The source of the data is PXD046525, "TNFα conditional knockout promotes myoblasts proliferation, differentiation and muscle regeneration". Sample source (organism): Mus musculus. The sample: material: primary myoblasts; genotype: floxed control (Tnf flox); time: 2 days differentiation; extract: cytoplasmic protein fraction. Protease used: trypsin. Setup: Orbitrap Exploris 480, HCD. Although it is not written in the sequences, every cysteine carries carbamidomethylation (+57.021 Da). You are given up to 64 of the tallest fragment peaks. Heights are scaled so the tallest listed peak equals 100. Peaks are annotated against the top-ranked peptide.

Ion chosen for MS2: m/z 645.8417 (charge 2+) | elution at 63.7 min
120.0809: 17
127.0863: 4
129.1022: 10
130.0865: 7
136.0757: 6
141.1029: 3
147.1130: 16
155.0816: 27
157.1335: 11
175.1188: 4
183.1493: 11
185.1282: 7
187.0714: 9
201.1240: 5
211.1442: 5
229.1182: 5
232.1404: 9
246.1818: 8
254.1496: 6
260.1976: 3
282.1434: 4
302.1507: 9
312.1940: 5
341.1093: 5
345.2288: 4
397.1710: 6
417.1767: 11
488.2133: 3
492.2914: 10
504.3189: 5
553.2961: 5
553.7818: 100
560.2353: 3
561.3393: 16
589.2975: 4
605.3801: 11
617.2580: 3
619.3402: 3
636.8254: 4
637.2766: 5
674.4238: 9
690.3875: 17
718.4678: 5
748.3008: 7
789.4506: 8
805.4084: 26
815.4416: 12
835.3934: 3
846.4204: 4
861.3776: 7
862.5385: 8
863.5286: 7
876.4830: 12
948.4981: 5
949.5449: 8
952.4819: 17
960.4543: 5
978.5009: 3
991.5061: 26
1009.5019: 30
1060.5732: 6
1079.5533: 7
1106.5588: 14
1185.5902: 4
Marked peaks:
| m/z | ion |
|---|---|
| 147.11 | y(1) |
| 246.18 | y(2) |
| 690.39 | y(6) |
| 805.41 | y(7) |
| 952.48 | y(8) |
| 1009.50 | y(9) |
| 1106.56 | y(10) |
| 553.78 | y(10)²⁺ |
| 589.30 | y(11)²⁺ |
| 185.13 | b(2) |
| 129.10 | y(1)-H2O |
| 130.09 | y(1)-NH3 |
| 157.13 | a(2) |
| 127.09 | int. PG-CO |
| 155.08 | int. PG |
| 187.07 | int. N(deam)A |
| 302.15 | int. PGF |
| 417.18 | int. PGFN(deam) |
| 488.21 | int. PGFN(deam)A |
| 617.26 | int. PGFN(deam)AE |
| 120.08 | Imm-F |
Best hit: LAPGFN(deam)AEMIVK
Confidence: near certain
Mods: deamidation on N6
Molecular formula: C59H95N13O17S
Calculated mass: 1289.6690 Da
Share of listed intensity explained: 55%
Bond coverage: 8 of 11
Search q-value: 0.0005
Organism: Mus musculus
Stretches of unproven order: A7-I10